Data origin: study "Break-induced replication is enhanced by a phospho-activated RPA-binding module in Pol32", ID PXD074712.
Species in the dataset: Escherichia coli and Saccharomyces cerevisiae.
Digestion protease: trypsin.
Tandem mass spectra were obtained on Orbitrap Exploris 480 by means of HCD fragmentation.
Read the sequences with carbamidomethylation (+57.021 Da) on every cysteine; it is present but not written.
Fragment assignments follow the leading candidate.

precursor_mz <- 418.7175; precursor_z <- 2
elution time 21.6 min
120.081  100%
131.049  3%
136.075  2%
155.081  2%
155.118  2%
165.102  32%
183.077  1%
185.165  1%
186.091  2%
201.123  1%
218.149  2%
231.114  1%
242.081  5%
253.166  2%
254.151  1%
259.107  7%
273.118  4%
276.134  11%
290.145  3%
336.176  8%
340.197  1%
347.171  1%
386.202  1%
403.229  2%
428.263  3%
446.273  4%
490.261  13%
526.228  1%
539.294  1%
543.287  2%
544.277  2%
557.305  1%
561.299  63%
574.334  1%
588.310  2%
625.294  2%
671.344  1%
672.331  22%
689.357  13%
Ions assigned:
290.145	y2+ +RD
403.229	y3+ +L
490.261	y4+ +S
561.299	y5+ +A
689.357	y6+ +Q
276.134	b2+ +FQ
347.171	b3+ +A
273.118	y2-NH3+
386.202	y3-NH3+
543.287	y5-H2O+
544.277	y5-NH3+
671.344	y6-H2O+
672.331	y6-NH3+
336.176	y6-H2O++
259.107	b2-NH3+
201.123	internal-SL
428.263	internal-ASLR
120.081	imm(F)
Candidate sequences: {"FQASLRD": "near certain"}
PTMs: none | Elemental formula: C36H57N11O12 | Error: +1.9 ppm | Matched intensity: 79% | Cleavages seen: 5 of 6 | Protein match: Phenylalanine--tRNA ligase beta subunit (pheT, Q8XE32) | Precursor neutral mass: 835.420 Da